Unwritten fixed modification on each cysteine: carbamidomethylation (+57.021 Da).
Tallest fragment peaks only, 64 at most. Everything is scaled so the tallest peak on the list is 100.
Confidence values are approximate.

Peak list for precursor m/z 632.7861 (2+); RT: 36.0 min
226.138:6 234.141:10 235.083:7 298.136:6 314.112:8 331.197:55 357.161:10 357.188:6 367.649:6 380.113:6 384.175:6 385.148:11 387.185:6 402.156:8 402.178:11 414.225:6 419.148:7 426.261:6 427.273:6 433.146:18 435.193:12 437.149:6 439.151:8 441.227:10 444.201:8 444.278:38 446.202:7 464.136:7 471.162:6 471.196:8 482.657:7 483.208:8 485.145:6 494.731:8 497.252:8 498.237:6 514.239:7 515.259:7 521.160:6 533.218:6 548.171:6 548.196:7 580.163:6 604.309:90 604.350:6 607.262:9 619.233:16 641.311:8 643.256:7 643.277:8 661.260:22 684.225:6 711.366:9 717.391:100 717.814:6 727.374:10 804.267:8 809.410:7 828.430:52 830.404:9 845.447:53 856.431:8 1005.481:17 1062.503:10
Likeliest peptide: DSGCQLCLPSK - 0.99
Elemental formula: C50H85N15O19S2; Mass error: -0.9 ppm; Matched intensity: 61%; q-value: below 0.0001; Order taken from the database: D1-S2, S10-K11
Ions assigned: 234.141 y2 | 331.197 y3 | 402.178 int CQL | 414.225 y7-H2O++ | 426.261 y4-H2O | 433.146 int SGCQ | 444.278 y4 | 494.731 y8-NH3++ | 515.259 int QLCL | 548.171 b5 | 604.309 y5 | 643.256 b6-H2O | 661.260 b6 | 717.391 y6 | 804.267 b7-NH3 | 828.430 y7-NH3 | 845.447 y7 | 1005.481 y8 | 1062.503 y9

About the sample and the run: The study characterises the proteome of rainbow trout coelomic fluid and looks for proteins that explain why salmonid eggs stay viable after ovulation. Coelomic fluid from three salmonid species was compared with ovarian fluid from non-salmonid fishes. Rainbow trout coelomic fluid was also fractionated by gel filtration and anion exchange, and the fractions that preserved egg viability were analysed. Protease for the digest: trypsin. The mass spectrometer was timsTOF Pro.